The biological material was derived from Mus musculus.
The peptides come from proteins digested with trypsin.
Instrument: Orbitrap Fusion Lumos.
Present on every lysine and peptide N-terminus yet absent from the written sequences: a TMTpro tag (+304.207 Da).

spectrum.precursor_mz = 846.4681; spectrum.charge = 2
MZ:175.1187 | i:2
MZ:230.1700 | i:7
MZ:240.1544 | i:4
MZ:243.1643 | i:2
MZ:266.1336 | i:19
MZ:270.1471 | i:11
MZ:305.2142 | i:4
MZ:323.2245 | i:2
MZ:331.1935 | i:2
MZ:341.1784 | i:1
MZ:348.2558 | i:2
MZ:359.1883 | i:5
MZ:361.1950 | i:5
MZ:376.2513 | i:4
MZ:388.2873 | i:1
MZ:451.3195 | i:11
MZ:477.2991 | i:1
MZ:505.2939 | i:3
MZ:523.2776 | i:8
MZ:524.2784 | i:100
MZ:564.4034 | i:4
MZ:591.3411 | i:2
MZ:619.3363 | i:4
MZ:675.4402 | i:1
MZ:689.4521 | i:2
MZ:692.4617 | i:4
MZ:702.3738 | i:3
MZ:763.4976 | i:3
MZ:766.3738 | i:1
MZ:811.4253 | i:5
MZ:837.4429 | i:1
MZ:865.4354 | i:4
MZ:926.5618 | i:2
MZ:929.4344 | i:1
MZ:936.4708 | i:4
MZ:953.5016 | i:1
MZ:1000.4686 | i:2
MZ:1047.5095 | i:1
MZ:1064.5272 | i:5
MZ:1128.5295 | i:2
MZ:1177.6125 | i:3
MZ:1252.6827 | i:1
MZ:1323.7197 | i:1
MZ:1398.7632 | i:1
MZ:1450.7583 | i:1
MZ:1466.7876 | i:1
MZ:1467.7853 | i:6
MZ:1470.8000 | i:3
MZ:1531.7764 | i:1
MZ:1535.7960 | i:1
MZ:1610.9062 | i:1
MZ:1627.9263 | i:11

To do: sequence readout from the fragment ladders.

The precursor is at m/z 846.4681, its charge is 2+, and its neutral mass is 1690.922 Da.

y series, C-terminal end first, starting from the mass of water plus a proton (19.018):
y1 451.3195: +432.3017 = K(+304.21)
y2 564.4034: +113.0839 = L/I
y3 692.4617: +128.0583 = Q
y4 763.4976: +71.0359 = A
y5 926.5618: +163.0642 = Y
Gap from the last y ion to MH+: 765.37 = an unassigned stretch

We read the b series from the N-terminus, starting from a proton (1.007):
b1 376.2513: +375.2440 = A with the terminal +304.21
b2 505.2939: +129.0426 = E
b3 619.3363: +114.0424 = N
b4 766.3738: +147.0375 = M(+15.99)
b5 929.4344: +163.0606 = Y
b6 1000.4686: +71.0342 = A
b7 1128.5295: +128.0609 = Q
From the last b ion to the whole peptide (MH+, less water): 545.39 = possibly K(+304.21) + L/I

The match is AENM(ox)YAQIK (calculated mass 1690.921 Da). Telling L from I takes more than these masses.

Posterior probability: 0.99
Assignments: y1 = 451.3195, y2 = 564.4034, y3 = 692.4617, y4 = 763.4976, y5 = 926.5618, b1 = 376.2513, b2 = 505.2939, b3 = 619.3363, b4 = 766.3738, b5 = 929.4344, b6 = 1000.4686, b7 = 1128.5295, y3-NH3 = 675.4402, y8-CH4SO = 1252.6827, b4-CH4SO = 702.3738, b5-CH4SO = 865.4354, b6-CH4SO = 936.4708, b7-CH4SO = 1064.5272, b8-CH4SO = 1177.6125, a1 = 348.2558, a2 = 477.2991, a3 = 591.3411, tag ion = 305.2142